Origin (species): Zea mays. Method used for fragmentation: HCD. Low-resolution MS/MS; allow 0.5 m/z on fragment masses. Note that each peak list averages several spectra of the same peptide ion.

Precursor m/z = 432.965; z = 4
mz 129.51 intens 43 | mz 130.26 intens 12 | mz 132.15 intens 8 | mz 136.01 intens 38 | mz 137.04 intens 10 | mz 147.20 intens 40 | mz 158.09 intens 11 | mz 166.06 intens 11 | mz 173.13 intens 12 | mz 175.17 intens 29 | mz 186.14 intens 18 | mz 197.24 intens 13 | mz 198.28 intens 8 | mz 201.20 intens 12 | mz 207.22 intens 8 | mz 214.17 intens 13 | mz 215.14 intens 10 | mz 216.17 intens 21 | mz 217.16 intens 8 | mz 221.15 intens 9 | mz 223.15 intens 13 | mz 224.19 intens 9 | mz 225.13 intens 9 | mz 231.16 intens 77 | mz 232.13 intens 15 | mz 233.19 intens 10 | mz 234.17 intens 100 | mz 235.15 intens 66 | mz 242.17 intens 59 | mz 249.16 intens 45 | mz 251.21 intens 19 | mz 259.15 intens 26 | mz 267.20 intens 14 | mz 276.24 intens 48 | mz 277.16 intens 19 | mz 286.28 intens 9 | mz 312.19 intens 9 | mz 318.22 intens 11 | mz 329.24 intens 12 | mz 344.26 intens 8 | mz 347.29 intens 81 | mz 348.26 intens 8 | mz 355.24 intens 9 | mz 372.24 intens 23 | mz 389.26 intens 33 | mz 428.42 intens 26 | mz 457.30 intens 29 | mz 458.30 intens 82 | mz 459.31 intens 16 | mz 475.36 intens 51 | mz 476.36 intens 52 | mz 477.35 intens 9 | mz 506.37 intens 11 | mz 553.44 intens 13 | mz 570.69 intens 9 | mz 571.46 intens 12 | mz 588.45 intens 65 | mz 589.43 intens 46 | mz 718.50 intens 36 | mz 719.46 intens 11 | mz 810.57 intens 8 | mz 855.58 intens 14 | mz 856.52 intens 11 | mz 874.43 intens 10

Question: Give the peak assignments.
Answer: 175.17 = y1 +R | 276.24 = y2 +T | 389.26 = y3 +I | 476.36 = y4 +S | 589.43 = y5 +I | 718.50 = y6 +E | 855.58 = y7 +H | 428.42 = y7++ | 874.43 = b7 | 506.37 = b8++ +H | 259.15 = y2-NH3 | 571.46 = y5-H2O | 207.22 = a2 | 136.01 = Y immonium | 477.35 = y4 isotope | 719.46 = y6 isotope

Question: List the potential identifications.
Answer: PHM[+15.9949]ESYLHEISITR
Est. probability: 0.99

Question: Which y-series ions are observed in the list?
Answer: y1, y2, y3, y4, y5, y6 and y7.